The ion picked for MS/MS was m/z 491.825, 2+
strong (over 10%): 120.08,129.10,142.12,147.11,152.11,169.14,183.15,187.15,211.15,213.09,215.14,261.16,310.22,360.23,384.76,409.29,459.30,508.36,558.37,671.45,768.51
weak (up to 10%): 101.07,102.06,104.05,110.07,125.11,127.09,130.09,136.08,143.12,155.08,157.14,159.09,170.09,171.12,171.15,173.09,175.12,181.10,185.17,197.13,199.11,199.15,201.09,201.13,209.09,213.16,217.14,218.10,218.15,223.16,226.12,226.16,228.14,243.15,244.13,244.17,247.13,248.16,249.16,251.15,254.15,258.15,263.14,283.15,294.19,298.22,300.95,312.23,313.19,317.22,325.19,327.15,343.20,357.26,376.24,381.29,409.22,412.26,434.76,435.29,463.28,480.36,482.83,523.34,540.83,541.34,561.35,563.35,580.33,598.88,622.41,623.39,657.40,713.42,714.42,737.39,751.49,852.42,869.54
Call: LTPIVVVNK [almost certain]
PTMs: none; Calculated monoisotopic mass: 981.6223 Da; Intensity explained: 75%; Cleavages seen: 8 of 8; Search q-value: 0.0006; Measured neutral mass: 981.635 Da; Order taken from the database: none
Peak annotations: {"147.11": "y1", "261.16": "y2", "360.23": "y3", "459.30": "y4", "558.37": "y5", "671.45": "y6", "768.51": "y7", "384.76": "y7++", "435.29": "y8++", "215.14": "b2", "129.10": "y1-H2O", "130.09": "y1-NH3", "243.15": "y2-H2O", "244.13": "y2-NH3", "343.20": "y3-NH3", "541.34": "y5-NH3", "376.24": "y7-NH3++", "197.13": "b2-H2O", "294.19": "b3-H2O", "187.15": "a2", "482.83": "precursor-H2O++", "171.12": "internal TP-CO", "171.15": "internal VV-CO", "181.10": "internal TP-H2O", "183.15": "internal PI-CO", "185.17": "internal IV-CO", "199.11": "internal TP", "199.15": "internal VV", "211.15": "internal PI", "213.16": "internal IV", "298.22": "internal VVV", "310.22": "internal PIV", "312.23": "internal IVV", "313.19": "internal VVN", "409.29": "internal PIVV", "412.26": "internal VVVN", "508.36": "internal PIVVV", "622.41": "internal PIVVVN"}

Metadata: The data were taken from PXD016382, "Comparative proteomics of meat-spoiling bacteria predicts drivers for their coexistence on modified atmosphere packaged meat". The sample: material: bacterial cells; medium: meat simulation medium; time: exponential growth phase. Digested with trypsin. Instrument: Q Exactive HF-X; fragmentation: HCD.